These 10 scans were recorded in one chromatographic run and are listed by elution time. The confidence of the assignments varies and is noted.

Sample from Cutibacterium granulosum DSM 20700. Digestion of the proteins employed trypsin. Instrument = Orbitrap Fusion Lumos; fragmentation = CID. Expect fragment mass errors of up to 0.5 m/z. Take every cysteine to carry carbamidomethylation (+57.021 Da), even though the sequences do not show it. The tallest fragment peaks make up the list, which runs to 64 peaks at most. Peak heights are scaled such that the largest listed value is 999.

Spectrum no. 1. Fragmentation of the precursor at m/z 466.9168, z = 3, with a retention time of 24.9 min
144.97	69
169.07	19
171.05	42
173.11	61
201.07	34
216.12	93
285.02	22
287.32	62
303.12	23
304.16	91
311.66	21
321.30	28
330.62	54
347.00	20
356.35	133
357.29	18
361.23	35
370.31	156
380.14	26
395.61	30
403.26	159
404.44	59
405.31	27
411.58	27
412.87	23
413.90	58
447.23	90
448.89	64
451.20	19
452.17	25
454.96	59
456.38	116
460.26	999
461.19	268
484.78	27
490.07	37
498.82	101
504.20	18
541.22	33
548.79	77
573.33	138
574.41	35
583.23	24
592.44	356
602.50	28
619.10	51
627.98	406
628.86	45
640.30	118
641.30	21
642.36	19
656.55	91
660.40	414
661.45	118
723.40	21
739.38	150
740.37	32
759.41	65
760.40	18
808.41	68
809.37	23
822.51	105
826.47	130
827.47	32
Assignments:
ion	m/z
y2	304.16
y3	403.26
y4	460.26
y5	573.33
y6	660.40
y7	759.41
y11 2+	592.44
y12 2+	627.98
y13 2+	656.55
b2	144.97
b3	216.12
b4	303.12
b6	541.22
b7	640.30
b8	739.38
b8 2+	370.31
b9	826.47
b9-H2O	808.41
y3 isotope	404.44
y4 isotope	461.19
y5 isotope	574.41
b7 isotope	641.30
y6 isotope	661.45
b8 isotope	740.37
y7 isotope	760.40
b9-H2O isotope	809.37
b9 isotope	827.47
Peptide call: SGASTHVVSIGVER 99%
Monoisotopic mass: 1397.7263 Da | Explained intensity: 71% | Bond coverage: 11 of 13

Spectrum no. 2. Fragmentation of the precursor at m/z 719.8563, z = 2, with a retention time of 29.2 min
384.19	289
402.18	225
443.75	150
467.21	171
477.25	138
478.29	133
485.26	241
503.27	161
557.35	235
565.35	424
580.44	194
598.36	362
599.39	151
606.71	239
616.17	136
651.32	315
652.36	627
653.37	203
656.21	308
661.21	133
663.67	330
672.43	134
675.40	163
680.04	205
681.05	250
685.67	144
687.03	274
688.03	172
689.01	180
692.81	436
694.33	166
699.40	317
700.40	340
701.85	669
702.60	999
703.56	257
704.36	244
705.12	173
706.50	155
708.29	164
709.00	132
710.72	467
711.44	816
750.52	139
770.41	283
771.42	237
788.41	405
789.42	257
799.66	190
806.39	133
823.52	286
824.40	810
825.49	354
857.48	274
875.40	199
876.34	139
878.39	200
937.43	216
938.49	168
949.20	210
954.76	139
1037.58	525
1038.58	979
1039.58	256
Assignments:
ion	m/z
y4	477.25
y6	651.32
y8	823.52
y10	1037.58
b5	402.18
b6	503.27
b9	788.41
b10	875.40
b5-H2O	384.19
b6-H2O	485.26
b7-H2O	598.36
b8-H2O	699.40
b9-H2O	770.41
b10-H2O	857.48
p-H2O 2+	710.72
b7-H2O isotope	599.39
b9 isotope	789.42
b10 isotope	876.34
Peptide call: GGTSVTLTASSTNDK 90%
Monoisotopic mass: 1437.6947 Da | Explained intensity: 27% | Bond coverage: 6 of 14 | Protein: Protein translocase subunit SecD (secD, U1FFS1) | Protein positions: 31-45

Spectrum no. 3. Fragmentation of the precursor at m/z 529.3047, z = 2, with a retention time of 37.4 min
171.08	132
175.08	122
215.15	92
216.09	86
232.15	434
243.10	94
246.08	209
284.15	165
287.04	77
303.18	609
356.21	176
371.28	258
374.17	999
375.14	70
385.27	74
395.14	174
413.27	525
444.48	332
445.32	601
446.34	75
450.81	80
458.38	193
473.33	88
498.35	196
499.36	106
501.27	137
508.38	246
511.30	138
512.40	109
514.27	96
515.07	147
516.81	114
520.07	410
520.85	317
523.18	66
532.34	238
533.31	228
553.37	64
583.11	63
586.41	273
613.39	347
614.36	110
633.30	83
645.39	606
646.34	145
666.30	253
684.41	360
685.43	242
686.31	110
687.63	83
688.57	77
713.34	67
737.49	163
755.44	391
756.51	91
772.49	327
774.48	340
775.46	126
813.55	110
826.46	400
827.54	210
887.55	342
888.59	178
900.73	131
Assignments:
ion	m/z
y1	175.08
y2	232.15
y3	303.18
y4	374.17
y5	445.32
y6	532.34
y7	645.39
y8	774.48
y9	887.55
y9 2+	444.48
b2	171.08
b3	284.15
b4	413.27
b6	613.39
b7	684.41
b8	755.44
b9	826.46
y2-NH3	215.15
y4-H2O	356.21
y6-H2O	514.27
b5-H2O	508.38
b8-H2O	737.49
a4	385.27
a5	498.35
p-H2O 2+	520.07
y4 isotope	375.14
y5 isotope	446.34
b6 isotope	614.36
y7 isotope	646.34
b8 isotope	756.51
y8 isotope	775.46
b9 isotope	827.54
y9 isotope	888.59
Peptide call: AVLELSAAAGR 99%
Monoisotopic mass: 1056.5928 Da | Explained intensity: 68% | Bond coverage: 9 of 10 | Protein: Short chain dehydrogenase (H641_02733, U1F115) | Protein positions: 110-120

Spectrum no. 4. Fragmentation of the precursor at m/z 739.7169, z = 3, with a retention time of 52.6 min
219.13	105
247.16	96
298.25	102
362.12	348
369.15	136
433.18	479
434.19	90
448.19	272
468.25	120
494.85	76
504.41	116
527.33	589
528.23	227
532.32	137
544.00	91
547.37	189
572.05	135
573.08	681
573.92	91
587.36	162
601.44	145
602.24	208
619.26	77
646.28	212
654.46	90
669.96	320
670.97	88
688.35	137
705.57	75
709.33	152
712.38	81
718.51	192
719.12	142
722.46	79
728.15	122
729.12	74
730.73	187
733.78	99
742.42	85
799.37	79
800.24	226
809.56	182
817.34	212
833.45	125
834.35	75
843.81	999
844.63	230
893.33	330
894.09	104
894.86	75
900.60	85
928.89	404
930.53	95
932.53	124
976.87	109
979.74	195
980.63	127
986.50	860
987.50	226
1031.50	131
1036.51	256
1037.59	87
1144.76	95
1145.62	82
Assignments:
ion	m/z
y5	527.33
y7	742.42
y8	799.37
y9	900.60
y11 2+	544.00
y12 2+	601.44
y13 2+	669.96
y15 2+	800.24
y16 2+	843.81
y17 2+	893.33
y18 2+	928.89
y19 2+	986.50
b2	247.16
b3	362.12
b4	433.18
b5	532.32
b6	619.26
a2	219.13
p-H2O 3+	733.78
b4 isotope	434.19
y5 isotope	528.23
Peptide call: M(+15.99)VDAVSFLHDVSTGSKPVVGR 99%
Monoisotopic mass: 2216.1260 Da | Explained intensity: 48% | Bond coverage: 12 of 20

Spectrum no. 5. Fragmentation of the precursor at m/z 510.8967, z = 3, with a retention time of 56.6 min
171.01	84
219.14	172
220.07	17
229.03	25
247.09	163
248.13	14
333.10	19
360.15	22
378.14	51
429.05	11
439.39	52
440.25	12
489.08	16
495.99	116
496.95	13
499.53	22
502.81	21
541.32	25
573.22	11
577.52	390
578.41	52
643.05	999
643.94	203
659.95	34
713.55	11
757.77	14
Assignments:
ion	m/z
y7 2+	439.39
y8 2+	495.99
y9 2+	577.52
y10 2+	643.05
b2	247.09
b3	378.14
b4	541.32
b2-H2O	229.03
b3-H2O	360.15
a2	219.14
Peptide call: DMMYLSLSYDHR 90%
Monoisotopic mass: 1529.6643 Da | Explained intensity: 78% | Bond coverage: 4 of 11

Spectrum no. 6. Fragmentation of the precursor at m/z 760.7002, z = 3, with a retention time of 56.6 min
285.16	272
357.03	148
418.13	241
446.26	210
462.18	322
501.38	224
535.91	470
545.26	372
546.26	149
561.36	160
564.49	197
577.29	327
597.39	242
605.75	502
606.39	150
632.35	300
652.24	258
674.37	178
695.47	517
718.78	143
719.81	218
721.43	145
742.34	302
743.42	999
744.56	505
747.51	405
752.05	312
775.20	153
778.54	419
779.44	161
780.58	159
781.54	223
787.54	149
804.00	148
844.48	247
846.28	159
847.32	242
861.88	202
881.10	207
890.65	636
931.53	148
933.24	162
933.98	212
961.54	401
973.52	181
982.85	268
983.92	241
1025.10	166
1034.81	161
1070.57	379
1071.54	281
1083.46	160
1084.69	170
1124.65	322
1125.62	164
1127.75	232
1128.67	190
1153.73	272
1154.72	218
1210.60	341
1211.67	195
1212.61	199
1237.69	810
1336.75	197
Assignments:
ion	m/z
y4	446.26
y5	545.26
y6	674.37
y7	787.54
y8	844.48
y9	973.52
y10	1070.57
y10 2+	535.91
y11 2+	564.49
b10 2+	577.29
b11	1210.60
b11 2+	605.75
b13 2+	718.78
b14 2+	747.51
b15 2+	804.00
y5 isotope	546.26
y10 isotope	1071.54
b11 isotope	1211.67
Peptide call: MHVDHLMFAAGPEGLEVEAAR 90%
Monoisotopic mass: 2279.0827 Da | Explained intensity: 28% | Bond coverage: 8 of 20 | Protein: Glycosyltransferase (H641_05385, U1FCH4) | Protein positions: 1-21

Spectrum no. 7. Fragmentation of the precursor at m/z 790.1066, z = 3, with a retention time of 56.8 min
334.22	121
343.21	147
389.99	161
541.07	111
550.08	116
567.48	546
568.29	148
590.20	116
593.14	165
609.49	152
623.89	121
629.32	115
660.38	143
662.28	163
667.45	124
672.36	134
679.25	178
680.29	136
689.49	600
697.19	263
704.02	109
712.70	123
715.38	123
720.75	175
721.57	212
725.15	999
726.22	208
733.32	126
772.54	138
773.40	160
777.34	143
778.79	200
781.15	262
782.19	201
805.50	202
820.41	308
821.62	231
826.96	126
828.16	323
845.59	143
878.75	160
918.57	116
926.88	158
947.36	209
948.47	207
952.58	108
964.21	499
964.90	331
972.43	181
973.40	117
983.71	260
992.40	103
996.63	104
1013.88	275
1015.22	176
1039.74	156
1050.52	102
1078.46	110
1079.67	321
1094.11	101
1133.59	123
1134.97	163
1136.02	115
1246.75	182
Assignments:
ion	m/z
y10	1039.74
y14 2+	720.75
y15 2+	777.34
y17 2+	878.75
y19 2+	964.21
y20 2+	1013.88
b3	343.21
y16 2+ or b16 2+	828.16
Peptide call: TLQVGNTTISADQIVLAAGSRPR 90%
Monoisotopic mass: 2367.2870 Da | Explained intensity: 15% | Bond coverage: 6 of 22

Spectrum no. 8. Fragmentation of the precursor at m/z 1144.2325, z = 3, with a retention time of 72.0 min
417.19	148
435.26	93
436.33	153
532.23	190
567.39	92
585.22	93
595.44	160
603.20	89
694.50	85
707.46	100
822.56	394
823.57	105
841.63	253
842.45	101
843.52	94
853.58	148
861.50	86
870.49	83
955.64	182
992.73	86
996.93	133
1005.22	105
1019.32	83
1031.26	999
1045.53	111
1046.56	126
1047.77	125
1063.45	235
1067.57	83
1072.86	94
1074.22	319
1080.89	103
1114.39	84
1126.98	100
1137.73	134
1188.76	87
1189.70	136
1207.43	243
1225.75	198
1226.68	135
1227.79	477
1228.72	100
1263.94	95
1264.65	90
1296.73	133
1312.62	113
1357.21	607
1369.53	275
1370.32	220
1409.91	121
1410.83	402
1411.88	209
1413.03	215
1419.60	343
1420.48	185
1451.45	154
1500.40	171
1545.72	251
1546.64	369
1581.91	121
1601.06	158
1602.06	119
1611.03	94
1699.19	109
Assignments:
ion	m/z
y3	417.19
y4	532.23
y7	841.63
y8	955.64
y11	1227.79
y15 2+	822.56
y23 2+	1188.76
y26 2+	1369.53
y30 2+	1545.72
b6	595.44
b7	694.50
y27-H2O 2+	1409.91
y31-H2O 2+	1601.06
y7 isotope	842.45
y11 isotope	1228.72
Peptide call: IVEPGVVDDMGGPASIHIGMLDGSQNPIVDEIR 90%
Monoisotopic mass: 3429.6908 Da | Explained intensity: 26% | Bond coverage: 10 of 32 | Protein: 2-dehydropantoate 2-reductase (L860_07735, A0A9X5LSX1) | Protein positions: 133-165

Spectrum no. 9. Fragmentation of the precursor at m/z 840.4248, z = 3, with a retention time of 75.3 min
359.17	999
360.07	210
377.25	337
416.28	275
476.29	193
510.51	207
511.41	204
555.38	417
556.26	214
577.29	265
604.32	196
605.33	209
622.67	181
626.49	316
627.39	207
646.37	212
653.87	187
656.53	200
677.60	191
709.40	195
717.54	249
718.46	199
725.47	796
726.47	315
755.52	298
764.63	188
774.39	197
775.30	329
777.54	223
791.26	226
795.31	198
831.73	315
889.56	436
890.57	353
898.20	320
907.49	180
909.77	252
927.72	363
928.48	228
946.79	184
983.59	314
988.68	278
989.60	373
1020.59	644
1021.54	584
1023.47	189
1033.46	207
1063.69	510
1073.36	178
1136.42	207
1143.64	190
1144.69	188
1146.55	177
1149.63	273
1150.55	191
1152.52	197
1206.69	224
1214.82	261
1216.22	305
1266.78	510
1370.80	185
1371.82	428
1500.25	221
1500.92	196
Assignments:
ion	m/z
y6	795.31
y8	1020.59
y9	1149.63
y16 2+	898.20
b6	555.38
b7	626.49
b8	725.47
b12	1143.64
b13	1214.82
b15	1370.80
y6-H2O	777.54
b8 isotope	726.47
y9 isotope	1150.55
Peptide call: VLDGAVAVFDGVAGVEPQSM(+15.99)TVWR 75% / VLDGAVAVFDGVAGVEPQSMTVW(+15.99)R 15%
These differ only in where the modification sits.
Protein: Elongation factor G (fusA, A0A9X5LUN3) | Protein positions: 97-120

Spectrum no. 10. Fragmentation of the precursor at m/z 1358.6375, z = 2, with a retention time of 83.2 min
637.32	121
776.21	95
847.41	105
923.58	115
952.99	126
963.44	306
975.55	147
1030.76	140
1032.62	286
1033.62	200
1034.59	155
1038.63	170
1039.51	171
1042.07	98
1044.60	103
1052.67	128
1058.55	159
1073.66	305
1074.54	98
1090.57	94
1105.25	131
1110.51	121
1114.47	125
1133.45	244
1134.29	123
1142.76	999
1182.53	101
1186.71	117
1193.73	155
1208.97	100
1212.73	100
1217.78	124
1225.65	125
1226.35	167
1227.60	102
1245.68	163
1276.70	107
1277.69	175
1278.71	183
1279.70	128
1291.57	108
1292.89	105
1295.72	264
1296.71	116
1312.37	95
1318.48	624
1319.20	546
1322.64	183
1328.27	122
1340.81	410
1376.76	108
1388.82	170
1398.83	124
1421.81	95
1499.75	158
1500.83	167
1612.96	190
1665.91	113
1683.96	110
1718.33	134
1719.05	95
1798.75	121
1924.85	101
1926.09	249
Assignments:
ion	m/z
y5	637.32
y9	923.58
y10	1052.67
y13	1295.72
y15	1499.75
y16	1612.96
y18	1798.75
y23 2+	1142.76
b9	975.55
b11	1217.78
b13	1421.81
y13-H2O	1277.69
y13-NH3	1278.71
y13-NH3 isotope	1279.70
y13 isotope	1296.71
y15 isotope	1500.83
Peptide call: WFVPGLMSGELGFGGEESAGASFLDR 90%
Monoisotopic mass: 2715.2639 Da | Explained intensity: 29% | Bond coverage: 9 of 25